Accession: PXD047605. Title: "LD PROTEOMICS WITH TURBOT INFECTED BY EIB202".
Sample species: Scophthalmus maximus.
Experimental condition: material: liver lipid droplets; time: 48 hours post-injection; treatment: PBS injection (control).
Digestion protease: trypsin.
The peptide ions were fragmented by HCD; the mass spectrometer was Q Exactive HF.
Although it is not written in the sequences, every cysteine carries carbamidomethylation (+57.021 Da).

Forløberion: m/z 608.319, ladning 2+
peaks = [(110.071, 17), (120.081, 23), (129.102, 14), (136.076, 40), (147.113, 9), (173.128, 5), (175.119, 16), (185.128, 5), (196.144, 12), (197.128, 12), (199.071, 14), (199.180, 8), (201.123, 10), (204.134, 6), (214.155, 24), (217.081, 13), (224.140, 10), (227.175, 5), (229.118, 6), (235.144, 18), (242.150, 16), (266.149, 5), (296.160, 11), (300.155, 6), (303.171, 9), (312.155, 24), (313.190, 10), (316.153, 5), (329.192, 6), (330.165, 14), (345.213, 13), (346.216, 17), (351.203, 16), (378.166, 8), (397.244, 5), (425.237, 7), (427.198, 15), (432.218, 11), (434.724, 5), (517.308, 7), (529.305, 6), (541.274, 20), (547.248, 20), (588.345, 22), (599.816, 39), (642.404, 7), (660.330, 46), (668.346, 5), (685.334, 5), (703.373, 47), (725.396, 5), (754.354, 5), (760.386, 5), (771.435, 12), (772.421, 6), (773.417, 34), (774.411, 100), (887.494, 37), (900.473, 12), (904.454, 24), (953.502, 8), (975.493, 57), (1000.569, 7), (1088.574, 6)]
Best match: SDLEELSLGPR
Reliability: good, 90%
Explained intensity: 7%; Bonds covered: 6 of 10; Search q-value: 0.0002; Measured neutral mass: 1214.623 Da
Peak annotations:
ion	m/z
y1 +R	175.119
y3 +GP	329.192
y5 +SL	529.305
y6 +L	642.404
y7 +E	771.435
y8 +E	900.473
b3 +SDL	316.153
y6-NH3²⁺	313.190
Probably mixed in: QLAMILDEQR (2+, m/z 608.82): b2 242.150, y3 432.218, y4 547.248, y5 660.330, y6 773.417, y7 904.454, y8 975.493, y9 1088.574